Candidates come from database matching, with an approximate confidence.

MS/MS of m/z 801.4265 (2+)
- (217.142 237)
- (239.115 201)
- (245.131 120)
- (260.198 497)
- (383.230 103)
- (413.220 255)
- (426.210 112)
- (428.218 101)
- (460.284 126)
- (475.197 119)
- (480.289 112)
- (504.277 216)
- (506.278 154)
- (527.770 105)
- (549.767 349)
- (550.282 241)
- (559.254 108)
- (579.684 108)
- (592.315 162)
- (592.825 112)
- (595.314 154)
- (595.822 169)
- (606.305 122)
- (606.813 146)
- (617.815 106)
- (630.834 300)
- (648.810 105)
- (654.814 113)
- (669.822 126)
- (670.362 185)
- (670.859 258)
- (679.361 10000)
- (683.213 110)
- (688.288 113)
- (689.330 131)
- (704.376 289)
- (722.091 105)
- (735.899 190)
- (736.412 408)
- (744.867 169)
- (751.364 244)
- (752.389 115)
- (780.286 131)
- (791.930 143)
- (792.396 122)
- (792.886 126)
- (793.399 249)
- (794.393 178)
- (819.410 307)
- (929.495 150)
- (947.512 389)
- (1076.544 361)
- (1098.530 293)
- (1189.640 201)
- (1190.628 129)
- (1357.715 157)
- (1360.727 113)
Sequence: MIPAIEKDSLEDIK
Match confidence: 99%
Alternative assignments: none
Modified residues: none
Mass error: +0.1 ppm
Explained intensity: 68%
Cleavages seen: 9 of 13
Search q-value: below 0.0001
Measured neutral mass: 1600.838 Da
Annotated peaks: 245.131 [b2] | 260.198 [y2] | 413.220 [b4] | 595.314 [y10²⁺] | 630.834 [y11²⁺] | 670.362 [y12-H2O²⁺] | 670.859 [y12-NH3²⁺] | 679.361 [y12²⁺] | 704.376 [y6] | 735.899 [y13²⁺] | 819.410 [y7] | 929.495 [y8-H2O] | 947.512 [y8] | 1076.544 [y9] | 1189.640 [y10] | 1357.715 [y12]

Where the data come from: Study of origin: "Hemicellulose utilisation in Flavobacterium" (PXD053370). The origin of the sample is Flavobacterium sp. F52. The sample: strain: DSM2064 (UW101); material: whole cells; medium: minimal A medium with xyloglucan. Cleavage enzyme: trypsin. MS used: Orbitrap Fusion.